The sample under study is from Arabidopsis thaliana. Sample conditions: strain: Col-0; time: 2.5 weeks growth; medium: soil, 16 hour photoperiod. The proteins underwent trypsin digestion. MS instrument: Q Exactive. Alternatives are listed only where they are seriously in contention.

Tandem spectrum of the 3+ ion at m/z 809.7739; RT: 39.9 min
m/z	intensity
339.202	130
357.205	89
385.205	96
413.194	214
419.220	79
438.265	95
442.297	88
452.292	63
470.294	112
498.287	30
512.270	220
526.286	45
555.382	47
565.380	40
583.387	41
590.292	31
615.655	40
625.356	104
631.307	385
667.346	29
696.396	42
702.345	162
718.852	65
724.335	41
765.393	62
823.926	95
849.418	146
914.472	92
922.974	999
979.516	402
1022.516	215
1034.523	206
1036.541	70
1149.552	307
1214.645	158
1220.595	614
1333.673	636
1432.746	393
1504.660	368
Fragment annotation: y17 2+ (922.974), y12 (1333.673), y11 (1220.595), y18 2+ (979.516), y13 (1432.746), y6 (631.307), y10 (1149.552), int(PTDVV) (512.270), y9 (1034.523), y7 (702.345), y8 (849.418), b4-H2O (339.202), b5 (470.294), int(PTDVVI) (625.356), y15 2+ (823.926), y17-NH3 2+ (914.472), y4 (419.220), b5-H2O (452.292), b6 (583.387), b6-H2O (565.380), y12 2+ (667.346)
Assignment: GVSLLLPTDVVIADK[+57.0215]FAPDANSK (90%)
Formula: C109H179N27O35; Monoisotopic mass: 2426.3057 Da; Precursor mass error: -2.4 ppm; Bond coverage: 12 of 22; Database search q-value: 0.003; Measured neutral mass: 2426.300 Da